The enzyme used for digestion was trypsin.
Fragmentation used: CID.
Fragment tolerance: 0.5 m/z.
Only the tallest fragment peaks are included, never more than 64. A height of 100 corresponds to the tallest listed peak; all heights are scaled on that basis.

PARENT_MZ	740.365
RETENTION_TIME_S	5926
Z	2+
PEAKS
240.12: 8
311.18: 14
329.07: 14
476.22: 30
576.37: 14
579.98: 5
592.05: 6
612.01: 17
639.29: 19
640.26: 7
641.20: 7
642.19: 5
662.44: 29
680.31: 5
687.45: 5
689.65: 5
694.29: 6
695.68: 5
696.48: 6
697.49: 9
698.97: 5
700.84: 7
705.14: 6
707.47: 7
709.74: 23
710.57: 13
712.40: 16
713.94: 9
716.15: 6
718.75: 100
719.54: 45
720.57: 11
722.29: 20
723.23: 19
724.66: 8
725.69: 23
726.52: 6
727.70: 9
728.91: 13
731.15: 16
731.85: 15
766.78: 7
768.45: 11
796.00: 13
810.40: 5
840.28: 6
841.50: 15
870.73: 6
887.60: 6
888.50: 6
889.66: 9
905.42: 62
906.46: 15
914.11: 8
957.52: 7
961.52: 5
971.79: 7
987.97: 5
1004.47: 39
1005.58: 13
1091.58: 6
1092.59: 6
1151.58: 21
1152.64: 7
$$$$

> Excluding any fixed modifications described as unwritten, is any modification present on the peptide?
Yes, carbamylation on the N-terminus.

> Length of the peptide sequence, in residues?
12 amino acid residues.

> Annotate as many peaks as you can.
639.29 → y5
768.45 → y6
905.42 → y7
1004.47 → y8
1151.58 → y9
576.37 → y9++
612.01 → y10++
662.44 → y11++
329.07 → b3
712.40 → b6
841.50 → b7
1091.58 → b9
240.12 → b2-H2O
311.18 → b3-H2O
694.29 → b6-H2O
476.22 → y4 or b4
731.15 → precursor-H2O++
640.26 → y5 13C
906.46 → y7 13C
1005.58 → y8 13C
1152.64 → y9 13C

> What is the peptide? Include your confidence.
(+43.01)-LTAFVHEYSQNK (prob. 85%) or something unlisted (prob. 15%)

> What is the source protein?
Uroporphyrinogen decarboxylase (hemE, P32395), residues 336 to 347.

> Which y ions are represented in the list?
y5, y6, y7, y8, y9, y10 and y11.

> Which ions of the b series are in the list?
b3, b6, b7 and b9.

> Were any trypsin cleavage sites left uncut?
None present.